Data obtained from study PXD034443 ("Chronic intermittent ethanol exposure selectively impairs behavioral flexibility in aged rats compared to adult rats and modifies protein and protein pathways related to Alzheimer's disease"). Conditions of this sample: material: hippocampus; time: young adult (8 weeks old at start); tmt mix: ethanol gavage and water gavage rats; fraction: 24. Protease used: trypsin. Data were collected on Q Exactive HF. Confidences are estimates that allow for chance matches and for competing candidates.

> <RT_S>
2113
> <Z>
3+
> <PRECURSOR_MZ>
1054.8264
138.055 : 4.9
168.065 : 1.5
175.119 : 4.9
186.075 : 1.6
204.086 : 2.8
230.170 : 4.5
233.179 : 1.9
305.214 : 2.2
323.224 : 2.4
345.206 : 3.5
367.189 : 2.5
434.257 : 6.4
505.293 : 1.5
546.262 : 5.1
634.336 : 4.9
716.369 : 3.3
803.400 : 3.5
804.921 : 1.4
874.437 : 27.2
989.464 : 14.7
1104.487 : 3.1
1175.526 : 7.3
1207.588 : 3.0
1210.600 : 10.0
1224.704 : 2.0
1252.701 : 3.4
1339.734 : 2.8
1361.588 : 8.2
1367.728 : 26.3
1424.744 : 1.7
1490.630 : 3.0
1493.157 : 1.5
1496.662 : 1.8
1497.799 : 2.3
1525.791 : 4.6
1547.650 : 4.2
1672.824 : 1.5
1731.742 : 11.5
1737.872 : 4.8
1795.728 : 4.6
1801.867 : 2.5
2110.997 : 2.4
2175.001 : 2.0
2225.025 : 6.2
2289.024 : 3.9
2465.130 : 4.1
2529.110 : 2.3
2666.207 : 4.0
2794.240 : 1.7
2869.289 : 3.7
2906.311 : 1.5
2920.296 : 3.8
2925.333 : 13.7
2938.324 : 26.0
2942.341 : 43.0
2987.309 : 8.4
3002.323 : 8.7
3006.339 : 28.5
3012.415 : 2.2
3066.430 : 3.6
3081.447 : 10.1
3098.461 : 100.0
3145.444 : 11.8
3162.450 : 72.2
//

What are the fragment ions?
{"175.119": "y(1) +R", "546.262": "y(5)", "716.369": "y(7) +GL", "803.400": "y(8) +S", "874.437": "y(9) +A", "989.464": "y(10) +D", "1104.487": "y(11) +D", "1175.526": "y(12) +A", "1361.588": "y(14) +GE", "1490.630": "y(15) +E", "1795.728": "y(18) +GTM(+15.99)", "2529.110": "y(22)", "434.257": "b(1) +(+304.21)-E", "505.293": "b(2) +A", "634.336": "b(3) +E", "1252.701": "b(6) +GK(+304.21)E", "1367.728": "b(7) +D", "1424.744": "b(8) +G", "1525.791": "b(9) +T", "1672.824": "b(10) +M(+15.99)", "1801.867": "b(11) +E", "2289.024": "b(16)", "1731.742": "y(18)-CH4SO", "2465.130": "y(22)-CH4SO", "1737.872": "b(11)-CH4SO", "2225.025": "b(16)-CH4SO", "1224.704": "a(6)", "1339.734": "a(7)", "1497.799": "a(9)", "3162.450": "prec", "305.214": "tag ion"}

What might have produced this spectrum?
(+304.21)-EAEGK(+304.21)EDGTM(+15.99)EGEADDASGLGQGER, probability 99%